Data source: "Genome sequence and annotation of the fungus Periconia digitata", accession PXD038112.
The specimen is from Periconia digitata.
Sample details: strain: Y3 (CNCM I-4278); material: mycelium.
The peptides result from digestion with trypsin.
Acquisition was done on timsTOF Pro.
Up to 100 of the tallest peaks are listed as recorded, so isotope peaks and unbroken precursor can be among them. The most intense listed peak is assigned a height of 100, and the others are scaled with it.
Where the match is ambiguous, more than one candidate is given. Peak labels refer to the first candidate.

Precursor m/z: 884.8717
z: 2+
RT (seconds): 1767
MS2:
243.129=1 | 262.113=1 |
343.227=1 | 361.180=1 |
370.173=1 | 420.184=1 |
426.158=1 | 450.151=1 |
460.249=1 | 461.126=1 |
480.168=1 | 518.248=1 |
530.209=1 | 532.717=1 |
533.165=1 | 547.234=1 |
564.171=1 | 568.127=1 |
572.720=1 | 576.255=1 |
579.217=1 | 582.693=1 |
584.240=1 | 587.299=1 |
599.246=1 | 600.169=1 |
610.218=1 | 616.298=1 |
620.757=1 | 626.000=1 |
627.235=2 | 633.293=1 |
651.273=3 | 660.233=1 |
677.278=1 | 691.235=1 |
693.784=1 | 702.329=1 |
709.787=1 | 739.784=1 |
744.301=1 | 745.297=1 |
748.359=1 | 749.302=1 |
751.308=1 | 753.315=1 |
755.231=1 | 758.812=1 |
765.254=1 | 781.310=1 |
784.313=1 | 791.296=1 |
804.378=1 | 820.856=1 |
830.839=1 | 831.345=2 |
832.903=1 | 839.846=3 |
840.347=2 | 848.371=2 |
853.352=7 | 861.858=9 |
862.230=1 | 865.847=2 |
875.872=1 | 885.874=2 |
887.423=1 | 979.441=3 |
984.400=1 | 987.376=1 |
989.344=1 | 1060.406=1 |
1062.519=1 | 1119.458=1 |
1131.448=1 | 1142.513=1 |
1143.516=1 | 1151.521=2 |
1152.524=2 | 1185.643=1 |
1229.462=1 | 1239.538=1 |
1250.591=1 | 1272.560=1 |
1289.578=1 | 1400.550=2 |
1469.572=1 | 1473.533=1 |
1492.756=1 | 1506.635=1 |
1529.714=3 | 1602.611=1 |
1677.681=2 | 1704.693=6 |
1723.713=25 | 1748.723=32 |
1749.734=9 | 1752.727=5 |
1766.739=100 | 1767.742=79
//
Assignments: 651.273 = y6; 979.441 = y9 +SQL; 1142.513 = y10 +Y; 1289.578 = y11 +F; 480.168 = b5; 627.235 = b6 +F; 576.255 = y5-H2O; 1272.560 = y11-NH3; 987.376 = b9-H2O; 599.246 = a6; 875.872 = p-H2O++; 1143.516 = y10 iso1
Likeliest peptide: DGGSYFYSQLGC[Carbamidomethyl]TDAK
P(correct): 60%
Alternative assignments: something unlisted (40%)